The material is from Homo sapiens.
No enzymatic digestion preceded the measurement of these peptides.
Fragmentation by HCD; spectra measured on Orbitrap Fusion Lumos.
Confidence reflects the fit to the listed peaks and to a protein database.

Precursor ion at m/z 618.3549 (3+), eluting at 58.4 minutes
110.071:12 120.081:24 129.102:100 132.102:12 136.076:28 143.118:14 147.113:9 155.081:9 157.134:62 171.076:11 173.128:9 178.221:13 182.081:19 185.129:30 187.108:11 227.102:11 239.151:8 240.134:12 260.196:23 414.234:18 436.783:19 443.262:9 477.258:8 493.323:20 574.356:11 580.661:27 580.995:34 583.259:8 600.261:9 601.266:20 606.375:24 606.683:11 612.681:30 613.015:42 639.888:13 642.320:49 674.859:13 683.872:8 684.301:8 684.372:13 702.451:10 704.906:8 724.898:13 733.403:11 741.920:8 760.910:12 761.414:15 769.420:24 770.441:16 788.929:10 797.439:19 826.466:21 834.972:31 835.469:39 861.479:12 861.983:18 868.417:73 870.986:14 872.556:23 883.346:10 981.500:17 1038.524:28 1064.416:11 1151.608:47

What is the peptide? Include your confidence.
ALEGRDPELGLKSVQKL
Match confidence: high

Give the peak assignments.
132.10 -> y1, 157.13 -> a2, 185.13 -> b2, 187.11 -> internal-SV, 227.10 -> internal-PE, 260.20 -> y2, 436.78 -> y8++, 443.26 -> internal-KSVQ, 493.32 -> y9++, 574.36 -> y5, 606.38 -> y11++, 612.68 -> p-NH3+++, 613.02 -> p-NH3+++ isotope, 642.32 -> b6, 674.86 -> b13-H2O++, 683.87 -> b13++, 684.37 -> b13++ isotope, 702.45 -> y6, 724.90 -> b14-NH3++, 733.40 -> b14++, 770.44 -> y14++, 788.93 -> b15-NH3++, 797.44 -> b15++, 826.47 -> y15-NH3++, 834.97 -> y15++, 835.47 -> y15++ isotope, 861.48 -> b16++, 861.98 -> b16++ isotope, 868.42 -> b8, 872.56 -> y8, 981.50 -> b9, 1038.52 -> b10, 1151.61 -> b11

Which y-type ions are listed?
y1, y2, y5, y6, y8, y9, y11, y14 and y15.